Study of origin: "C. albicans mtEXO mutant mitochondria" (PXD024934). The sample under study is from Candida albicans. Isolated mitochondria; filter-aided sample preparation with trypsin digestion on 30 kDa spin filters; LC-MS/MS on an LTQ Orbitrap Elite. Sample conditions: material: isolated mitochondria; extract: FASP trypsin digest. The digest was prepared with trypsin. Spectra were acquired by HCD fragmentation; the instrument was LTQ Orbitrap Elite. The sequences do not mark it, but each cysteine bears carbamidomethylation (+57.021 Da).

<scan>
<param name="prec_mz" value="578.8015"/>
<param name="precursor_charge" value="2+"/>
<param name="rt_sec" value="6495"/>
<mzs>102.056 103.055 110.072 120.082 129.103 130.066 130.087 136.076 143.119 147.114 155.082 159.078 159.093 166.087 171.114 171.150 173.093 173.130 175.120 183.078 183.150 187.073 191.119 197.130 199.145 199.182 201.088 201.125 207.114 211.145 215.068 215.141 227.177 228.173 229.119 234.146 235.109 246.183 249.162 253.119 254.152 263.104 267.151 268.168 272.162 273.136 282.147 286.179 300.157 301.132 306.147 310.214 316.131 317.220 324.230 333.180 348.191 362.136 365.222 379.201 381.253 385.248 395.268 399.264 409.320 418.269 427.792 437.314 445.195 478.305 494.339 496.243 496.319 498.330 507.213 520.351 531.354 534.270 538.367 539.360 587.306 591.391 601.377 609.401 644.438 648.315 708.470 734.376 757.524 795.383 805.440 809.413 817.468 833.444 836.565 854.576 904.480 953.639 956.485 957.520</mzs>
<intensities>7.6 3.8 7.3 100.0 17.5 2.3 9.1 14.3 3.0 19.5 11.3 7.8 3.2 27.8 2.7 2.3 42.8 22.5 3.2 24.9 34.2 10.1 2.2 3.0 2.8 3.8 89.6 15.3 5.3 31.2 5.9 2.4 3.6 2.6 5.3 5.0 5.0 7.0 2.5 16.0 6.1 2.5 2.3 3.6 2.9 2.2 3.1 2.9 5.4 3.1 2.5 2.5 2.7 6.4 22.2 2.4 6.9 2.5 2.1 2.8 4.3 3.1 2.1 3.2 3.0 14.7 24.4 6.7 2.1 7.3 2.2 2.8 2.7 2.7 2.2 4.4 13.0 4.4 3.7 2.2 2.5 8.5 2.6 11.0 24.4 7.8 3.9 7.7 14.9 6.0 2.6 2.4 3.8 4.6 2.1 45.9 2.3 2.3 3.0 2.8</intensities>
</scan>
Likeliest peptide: KVTEEFVASF
Confidence: 0.75
Alternative assignments: anything else (prob. 0.25)
Precursor neutral mass: 1155.588 Da
What each peak is: imm(E) (102.06) | imm(F) (120.08) | y1 (166.09) | b2-NH3 (211.15) | b2 (228.17) | y2-H2O (235.11) | y2 (253.12) | y3-H2O (306.15) | int TEEF (507.21) | b5 (587.31) | b6 (734.38) | b7 (833.44) | b8 (904.48)